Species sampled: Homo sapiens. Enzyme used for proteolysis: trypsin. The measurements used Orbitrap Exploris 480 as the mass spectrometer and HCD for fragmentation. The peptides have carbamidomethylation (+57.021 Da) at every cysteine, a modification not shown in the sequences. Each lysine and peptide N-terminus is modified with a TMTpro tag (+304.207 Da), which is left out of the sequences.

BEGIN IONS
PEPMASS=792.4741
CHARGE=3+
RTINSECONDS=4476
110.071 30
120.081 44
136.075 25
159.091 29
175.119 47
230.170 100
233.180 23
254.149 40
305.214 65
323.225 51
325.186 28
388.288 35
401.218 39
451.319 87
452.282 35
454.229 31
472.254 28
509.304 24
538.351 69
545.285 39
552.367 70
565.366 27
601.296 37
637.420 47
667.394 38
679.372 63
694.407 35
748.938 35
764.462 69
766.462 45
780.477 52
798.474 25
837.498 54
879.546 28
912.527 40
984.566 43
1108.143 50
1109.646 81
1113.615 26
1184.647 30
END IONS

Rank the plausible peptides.
FLEQQNKVLDTK 0.99

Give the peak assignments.
y1	451.319
y2	552.367
y3	667.394
y4	780.477
y5	879.546
b1	452.282
b2	565.366
b3	694.407
b7 2+	748.938
b8 2+	798.474
b10 2+	912.527
Imm-F	120.081
intact tag	305.214

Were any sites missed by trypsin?
Yes, 1; the enzyme did not cut after K7.

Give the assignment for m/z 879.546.
The ion at m/z 879.546 is y5, corresponding to the last 5 residues (VLDTK), charge 1+.

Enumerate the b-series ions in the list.
b1, b2, b3, b7, b8 and b10.

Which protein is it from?
Keratin, type II cytoskeletal 5 (KRT5, P13647), residues 188 to 199; it is shared, with other genes numbering 2.